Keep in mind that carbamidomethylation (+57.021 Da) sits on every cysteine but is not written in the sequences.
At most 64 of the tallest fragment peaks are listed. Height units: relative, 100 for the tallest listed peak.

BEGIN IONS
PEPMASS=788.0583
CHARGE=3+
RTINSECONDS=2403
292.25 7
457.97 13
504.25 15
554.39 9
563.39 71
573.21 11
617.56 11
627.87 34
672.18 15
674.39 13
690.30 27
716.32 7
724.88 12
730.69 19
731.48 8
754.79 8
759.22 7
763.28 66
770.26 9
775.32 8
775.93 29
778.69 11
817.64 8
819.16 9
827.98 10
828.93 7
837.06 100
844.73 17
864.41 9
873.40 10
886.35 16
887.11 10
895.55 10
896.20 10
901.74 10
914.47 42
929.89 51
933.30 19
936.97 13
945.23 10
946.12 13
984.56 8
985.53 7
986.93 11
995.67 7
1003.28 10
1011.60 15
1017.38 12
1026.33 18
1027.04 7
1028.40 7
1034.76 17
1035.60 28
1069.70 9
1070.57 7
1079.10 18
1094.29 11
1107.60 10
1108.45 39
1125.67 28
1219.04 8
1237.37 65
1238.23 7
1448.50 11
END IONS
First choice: AGM[+15.9949]EVSVFDGVEPNPSIETVIR
Posterior probability: 0.99
Calculated monoisotopic mass: 2361.1522 Da; Bond coverage: 10 of 21; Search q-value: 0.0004; Protein match: Iron-containing alcohol dehydrogenase (FXB42_01820, A0A5D0WWM4); Protein's organism: Acetobacterium wieringae; Order taken from the database: A1-V5, D9-V11, S16-I17, E18-R22
Explained peaks: 457.97: y8^2+ | 504.25: b5 | 563.39: y10^2+ | 573.21: b6-H2O | 617.56: y5 | 627.87: y11^2+ | 672.18: b7-H2O | 690.30: b7 | 724.88: b14^2+ | 763.28: y14^2+ | 817.64: y7 | 827.98: y15-H2O^2+ | 837.06: y15^2+ | 864.41: b17-H2O^2+ | 873.40: b17^2+ | 886.35: y16^2+ | 914.47: y8 | 929.89: y17^2+ | 1011.60: y9-NH3 | 1028.40: y9 | 1107.60: y10-H2O | 1108.45: b11 | 1125.67: y10 | 1237.37: b12 | 1238.23: b12 M+1 | 1448.50: b14

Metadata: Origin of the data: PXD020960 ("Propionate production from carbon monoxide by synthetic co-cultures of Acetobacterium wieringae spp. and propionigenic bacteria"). Organisms in this study: Acetobacterium wieringae and Anaerotignum neopropionicum DSM 3847. The sample: strain: Acetobacterium wieringae strain JM + Anaerotignum neopropionicum DSM 3847; material: cell pellet; treatment: carbon monoxide with 20 mM acetate; medium: basal medium with 1 mM formate, 0.1 g/L yeast extract, 20 mM acetate, CO/N2/CO2 (50:30:20) headspace; time: day 15; extract: SDS lysate, in-gel trypsin digest; fraction: gel slice 2. Protease for the digest: trypsin. For these measurements the instrument was LTQ Orbitrap and fragmentation was done by CID. Fragment tolerance: 0.5 m/z.